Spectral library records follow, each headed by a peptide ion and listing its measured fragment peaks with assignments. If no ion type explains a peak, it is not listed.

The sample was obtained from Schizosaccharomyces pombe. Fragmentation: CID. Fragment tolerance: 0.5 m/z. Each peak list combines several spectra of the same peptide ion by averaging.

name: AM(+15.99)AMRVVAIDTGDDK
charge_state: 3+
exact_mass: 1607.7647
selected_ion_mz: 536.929
mz: [338.90, 388.40, 423.90, 434.30, 480.30, 577.30, 594.90, 650.30, 651.30, 660.50, 674.50, 676.40, 696.10, 763.40, 764.40, 775.50, 776.50, 834.40, 835.50, 846.50, 847.50, 959.60]
intensity: [0.112, 0.156, 0.160, 0.081, 0.060, 0.048, 0.043, 0.395, 0.111, 0.121, 0.150, 0.174, 1.000, 0.238, 0.068, 0.125, 0.052, 0.334, 0.127, 0.152, 0.060, 0.061]
assignment: ["b6++", "b7++", "b8++", "y4", "b9++", "b5", "y11++", "y6", "y6 13C", "y12++", "b13++", "b6", "y13++", "y7", "y7 13C", "b7", "b7 13C", "y8", "y8 13C", "b8", "b8 13C", "b9"]
P(correct): 85%
Could also be: AMAM(+15.99)RVVAIDTGDDK, 15%